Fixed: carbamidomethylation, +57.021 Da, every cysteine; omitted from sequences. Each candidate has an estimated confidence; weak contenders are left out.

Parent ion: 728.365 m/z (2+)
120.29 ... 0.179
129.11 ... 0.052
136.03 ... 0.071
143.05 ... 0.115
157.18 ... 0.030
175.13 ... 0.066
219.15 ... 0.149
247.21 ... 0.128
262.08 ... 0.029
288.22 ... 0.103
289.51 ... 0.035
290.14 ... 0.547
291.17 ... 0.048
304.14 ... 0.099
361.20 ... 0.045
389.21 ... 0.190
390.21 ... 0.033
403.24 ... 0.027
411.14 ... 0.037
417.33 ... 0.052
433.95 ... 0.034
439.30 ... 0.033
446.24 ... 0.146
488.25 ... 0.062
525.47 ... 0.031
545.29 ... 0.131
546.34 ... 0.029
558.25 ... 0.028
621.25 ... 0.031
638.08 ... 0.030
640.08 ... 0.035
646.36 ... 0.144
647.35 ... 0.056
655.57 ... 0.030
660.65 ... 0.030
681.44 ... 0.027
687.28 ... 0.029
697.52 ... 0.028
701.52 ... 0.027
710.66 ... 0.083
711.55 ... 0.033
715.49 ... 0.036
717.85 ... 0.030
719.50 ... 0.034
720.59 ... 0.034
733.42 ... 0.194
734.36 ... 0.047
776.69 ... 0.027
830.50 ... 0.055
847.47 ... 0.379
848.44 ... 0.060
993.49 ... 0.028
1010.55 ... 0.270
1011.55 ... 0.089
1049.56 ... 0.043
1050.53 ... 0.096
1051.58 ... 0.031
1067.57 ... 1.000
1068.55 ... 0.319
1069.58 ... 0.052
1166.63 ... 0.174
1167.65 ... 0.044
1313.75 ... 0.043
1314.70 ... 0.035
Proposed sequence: (+43.01)-VFVGYNSTGAELR (0.90)
Modified residues: carbamylation on the N-terminus
Chemical formula: C64H98N18O21
Theoretical neutral mass: 1454.7154 Da
Share of listed intensity explained: 80%
Stretches of unproven order: none
Assignments: 175.13 [y1], 288.22 [y2], 417.33 [y3], 488.25 [y4], 545.29 [y5], 646.36 [y6], 733.42 [y7], 847.47 [y8], 1010.55 [y9], 1067.57 [y10], 1166.63 [y11], 1313.75 [y12], 143.05 [b1], 290.14 [b2], 389.21 [b3], 446.24 [b4], 157.18 [y1-H2O], 715.49 [y7-H2O], 830.50 [y8-NH3], 993.49 [y9-NH3], 1049.56 [y10-H2O], 1050.53 [y10-NH3], 262.08 [a2], 361.20 [a3], 719.50 [precursor-H2O^2], 120.29 [imm F], 136.03 [imm Y], 390.21 [b3 isotope], 546.34 [y5 isotope], 647.35 [y6 isotope], 734.36 [y7 isotope], 848.44 [y8 isotope], 1011.55 [y9 isotope], 1051.58 [y10-NH3 isotope], 1068.55 [y10 isotope], 1167.65 [y11 isotope], 1314.70 [y12 isotope]

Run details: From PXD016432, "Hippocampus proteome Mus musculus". The sample comes from Mus musculus. Digestion of the proteins employed trypsin. Fragmentation: HCD; instrument: Orbitrap Fusion ETD. Fragment m/z values are accurate only to about 0.5.